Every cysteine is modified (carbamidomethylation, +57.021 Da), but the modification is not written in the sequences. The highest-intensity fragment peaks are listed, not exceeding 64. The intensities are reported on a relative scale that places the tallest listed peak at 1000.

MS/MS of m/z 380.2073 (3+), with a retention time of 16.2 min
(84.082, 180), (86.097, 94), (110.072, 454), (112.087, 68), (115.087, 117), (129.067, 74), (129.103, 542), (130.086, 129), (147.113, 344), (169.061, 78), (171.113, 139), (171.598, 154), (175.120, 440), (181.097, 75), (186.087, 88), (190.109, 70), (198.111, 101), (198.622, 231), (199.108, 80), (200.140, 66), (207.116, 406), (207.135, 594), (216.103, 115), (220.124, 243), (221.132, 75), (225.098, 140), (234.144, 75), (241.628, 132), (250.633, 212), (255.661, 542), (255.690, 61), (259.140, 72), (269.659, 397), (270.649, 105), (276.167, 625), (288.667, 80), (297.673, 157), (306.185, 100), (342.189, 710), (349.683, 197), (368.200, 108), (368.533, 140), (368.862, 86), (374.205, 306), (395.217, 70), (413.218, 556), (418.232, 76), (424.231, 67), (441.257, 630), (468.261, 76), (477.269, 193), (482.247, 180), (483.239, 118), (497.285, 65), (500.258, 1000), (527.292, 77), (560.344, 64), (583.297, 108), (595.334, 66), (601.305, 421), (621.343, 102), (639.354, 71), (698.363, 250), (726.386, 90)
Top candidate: GQRVPTSHTR (99%)
Modifications: none | Formula: C46H79N19O15 | Share of listed intensity explained: 61% | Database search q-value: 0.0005 | Protein match: Glyceraldehyde-3-phosphate dehydrogenase (GAP, D7FSU9) | Location: 112-121 | Protein's organism: Ectocarpus siliculosus | Order taken from the database: G1-Q2
Peaks accounted for: {"110.072": "imm H", "112.087": "imm R-NH3", "169.061": "b(2)-NH3", "171.113": "int(PT-CO)", "171.598": "b(3)++", "175.120": "y(1)", "181.097": "int(PT-H2O)", "186.087": "b(2)", "198.111": "y(3)-H2O++", "199.108": "int(PT)", "207.116": "y(3)++", "221.132": "b(4)++", "225.098": "int(SH)", "241.628": "y(4)-H2O++", "250.633": "y(4)++", "259.140": "y(2)-NH3", "269.659": "b(5)++", "276.167": "y(2)", "342.189": "b(3)", "349.683": "y(6)++", "374.205": "p-H2O+++", "395.217": "y(3)-H2O", "424.231": "b(4)-NH3", "441.257": "b(4)", "468.261": "y(8)-H2O++", "477.269": "y(8)++", "482.247": "y(4)-H2O", "500.258": "y(4)", "583.297": "y(5)-H2O", "601.305": "y(5)", "621.343": "b(6)-H2O", "639.354": "b(6)", "698.363": "y(6)", "726.386": "b(7)"}

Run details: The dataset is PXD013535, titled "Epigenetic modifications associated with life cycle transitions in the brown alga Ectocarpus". Organism(s): Ectocarpus siliculosus. Conditions of this sample: strain: Ec32; material: histones from isolated nuclei; extract: acid-extracted histones, SDS-PAGE gel band, protease digest. Protein cleavage by trypsin. Fragmentation was carried out by HCD, with Q Exactive HF-X as the instrument.